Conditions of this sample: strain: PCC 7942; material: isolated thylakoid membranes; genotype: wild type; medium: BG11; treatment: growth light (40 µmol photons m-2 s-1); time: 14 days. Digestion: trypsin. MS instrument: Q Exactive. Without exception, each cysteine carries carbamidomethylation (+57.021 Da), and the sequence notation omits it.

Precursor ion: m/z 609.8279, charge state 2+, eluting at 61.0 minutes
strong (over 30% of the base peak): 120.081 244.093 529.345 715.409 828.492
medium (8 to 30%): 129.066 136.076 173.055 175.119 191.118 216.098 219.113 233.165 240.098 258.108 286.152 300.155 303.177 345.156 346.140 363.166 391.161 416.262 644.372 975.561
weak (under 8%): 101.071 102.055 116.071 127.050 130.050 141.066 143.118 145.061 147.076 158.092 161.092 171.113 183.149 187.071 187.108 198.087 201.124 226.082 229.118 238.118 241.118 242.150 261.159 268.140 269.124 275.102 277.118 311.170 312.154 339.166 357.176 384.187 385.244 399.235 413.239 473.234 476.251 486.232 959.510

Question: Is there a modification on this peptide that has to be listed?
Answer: No reportable modification.

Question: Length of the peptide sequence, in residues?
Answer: It has 11 residues.

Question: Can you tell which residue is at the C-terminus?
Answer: R (arginine).

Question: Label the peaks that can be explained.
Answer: immonium Q 101.071; immonium F 120.081; a2 145.061; y1-NH3 158.092; b2 173.055; y1 175.119; int. DA 187.071; int. AF-CO 191.118; int. DL-CO 201.124; a3 216.098; int. AF 219.113; b3-H2O 226.082; int. DL 229.118; int. FI-CO 233.165; int. IQ 242.150; b3 244.093; int. FI 261.159; y2-NH3 286.152; int. IAD 300.155; y2 303.177; a4 363.166; b4 391.161; y3-NH3 399.235; int. IADL 413.239; y3 416.262; b5-H2O 486.232; y4 529.345; y5 644.372; y6 715.409; y7 828.492; y8 975.561

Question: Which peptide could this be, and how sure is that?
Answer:
1. GDAFIADLIQR: secure, 99%

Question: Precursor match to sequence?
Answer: Expected m/z 609.8275; deviation +0.7 ppm.

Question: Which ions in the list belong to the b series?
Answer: b2, b3 and b4.

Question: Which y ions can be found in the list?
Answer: y1, y2, y3, y4, y5, y6, y7 and y8.

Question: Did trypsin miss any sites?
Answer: Zero missed sites.